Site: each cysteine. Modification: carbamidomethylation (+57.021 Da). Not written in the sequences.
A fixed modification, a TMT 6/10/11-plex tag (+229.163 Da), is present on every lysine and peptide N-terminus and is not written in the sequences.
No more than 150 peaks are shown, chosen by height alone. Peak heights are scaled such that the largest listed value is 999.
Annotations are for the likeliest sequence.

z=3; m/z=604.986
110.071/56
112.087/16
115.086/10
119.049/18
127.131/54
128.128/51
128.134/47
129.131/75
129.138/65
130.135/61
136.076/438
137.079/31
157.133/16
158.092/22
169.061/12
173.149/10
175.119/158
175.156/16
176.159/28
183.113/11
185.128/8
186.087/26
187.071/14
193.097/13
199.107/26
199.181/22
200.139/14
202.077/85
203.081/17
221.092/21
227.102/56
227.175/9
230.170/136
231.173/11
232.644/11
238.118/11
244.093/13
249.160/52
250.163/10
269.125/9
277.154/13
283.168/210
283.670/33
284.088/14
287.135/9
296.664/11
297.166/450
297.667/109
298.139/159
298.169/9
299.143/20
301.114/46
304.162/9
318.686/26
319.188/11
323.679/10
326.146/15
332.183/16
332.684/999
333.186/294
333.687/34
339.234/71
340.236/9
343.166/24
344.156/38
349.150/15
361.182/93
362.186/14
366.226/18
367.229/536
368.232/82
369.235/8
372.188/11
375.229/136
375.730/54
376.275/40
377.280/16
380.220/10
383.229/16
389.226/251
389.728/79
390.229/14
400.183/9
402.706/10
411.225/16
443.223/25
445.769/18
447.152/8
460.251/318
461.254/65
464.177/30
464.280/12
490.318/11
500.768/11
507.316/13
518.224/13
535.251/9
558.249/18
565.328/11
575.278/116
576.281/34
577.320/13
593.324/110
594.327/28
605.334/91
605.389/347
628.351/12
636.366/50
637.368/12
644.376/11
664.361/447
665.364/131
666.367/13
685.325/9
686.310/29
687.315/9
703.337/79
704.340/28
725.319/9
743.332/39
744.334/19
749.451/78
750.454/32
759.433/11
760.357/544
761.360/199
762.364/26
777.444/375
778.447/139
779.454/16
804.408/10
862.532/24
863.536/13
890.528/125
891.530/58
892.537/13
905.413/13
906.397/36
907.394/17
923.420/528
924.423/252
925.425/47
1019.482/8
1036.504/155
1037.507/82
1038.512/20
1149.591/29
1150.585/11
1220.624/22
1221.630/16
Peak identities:
- y1, 175.12
- y2, 304.16
- y3, 361.18
- y4, 460.25
- y5, 575.28
- y6, 703.34
- y7, 760.36
- y8, 923.42
- y9, 1036.50
- y10, 1149.59
- y11, 1220.62
- b1, 367.23
- b2, 464.28
- b2++, 232.64
- b3, 593.32
- b3++, 297.17
- b4, 664.36
- b4++, 332.68
- b5, 777.44
- b5++, 389.23
- b6, 890.53
- b6++, 445.77
- y1-NH3, 158.09
- y2-NH3, 287.14
- y3-NH3, 344.16
- y4-NH3, 443.22
- y5-NH3, 558.25
- y6-H2O, 685.33
- y6-NH3, 686.31
- y7-NH3, 743.33
- y8-H2O, 905.41
- y8-NH3, 906.40
- y9-NH3, 1019.48
- b4-H2O++, 323.68
- b5-H2O, 759.43
- b5-H2O++, 380.22
- a1, 339.23
- a3, 565.33
- a4, 636.37
- a5, 749.45
- a6, 862.53
- internal-AL-CO, 157.13
- internal-GE-H2O, 169.06
- internal-AL, 185.13
- internal-GQ, 186.09
- internal-GE, 187.07
- internal-YG-CO, 193.10
- internal-PE-CO, 199.11
- internal-LL-CO, 199.18
- internal-YG, 221.09
- internal-PE, 227.10
- internal-LL, 227.18
- internal-QD, 244.09
- internal-LY-CO, 249.16
- internal-LY, 277.15
- internal-PEA, 298.14
- internal-GQD, 301.11
- internal-YGQ, 349.15
- internal-GQDV, 400.18
- internal-PEAL, 411.23
- internal-YGQD, 464.18
- imm(H), 110.07
- imm(R-NH3), 112.09
- imm(Y), 136.08
- tag ion, 230.17
- reporter ion, 127.13
- reporter ion, 128.13
- reporter ion, 128.13
- reporter ion, 129.13
- reporter ion, 129.14
- reporter ion, 130.14
- imm(Y) isotope, 137.08
- tag ion isotope, 231.17
- internal-LY-CO isotope, 250.16
- b3++ isotope, 297.67
- b3++ 2nd isotope, 298.17
- internal-PEA isotope, 299.14
- b4++ isotope, 333.19
- b4++ 2nd isotope, 333.69
- a1 isotope, 340.24
- y3 isotope, 362.19
- b1 isotope, 368.23
- b1 2nd isotope, 369.24
- b5++ isotope, 389.73
- b5++ 2nd isotope, 390.23
- y4 isotope, 461.25
- y5 isotope, 576.28
- b3 isotope, 594.33
- a4 isotope, 637.37
- b4 isotope, 665.36
- b4 2nd isotope, 666.37
- y6-NH3 isotope, 687.32
- y6 isotope, 704.34
- y7-NH3 isotope, 744.33
- a5 isotope, 750.45
- y7 isotope, 761.36
- y7 2nd isotope, 762.36
- b5 isotope, 778.45
- b5 2nd isotope, 779.45
- a6 isotope, 863.54
- b6 isotope, 891.53
- b6 2nd isotope, 892.54
- y8-NH3 isotope, 907.39
- y8 isotope, 924.42
- y8 2nd isotope, 925.43
- y9 isotope, 1037.51
- y9 2nd isotope, 1038.51
- y10 isotope, 1150.59
- y11 isotope, 1221.63
Potential peptides:
  HPEALLYGQDVGER (0.99)
Mods: only the fixed ones
Bond coverage: 13 of 13
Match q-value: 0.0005
Precursor neutral mass: 1811.936 Da

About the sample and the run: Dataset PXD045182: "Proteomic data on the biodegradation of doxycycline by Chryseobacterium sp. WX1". The analysed material came from Chryseobacterium sp. P567. The sample: strain: WX1; material: cells; time: 24 h; medium: doxycycline degradation medium. Protease: trypsin. Fragmentation was carried out by HCD, with Orbitrap Exploris 480 as the instrument.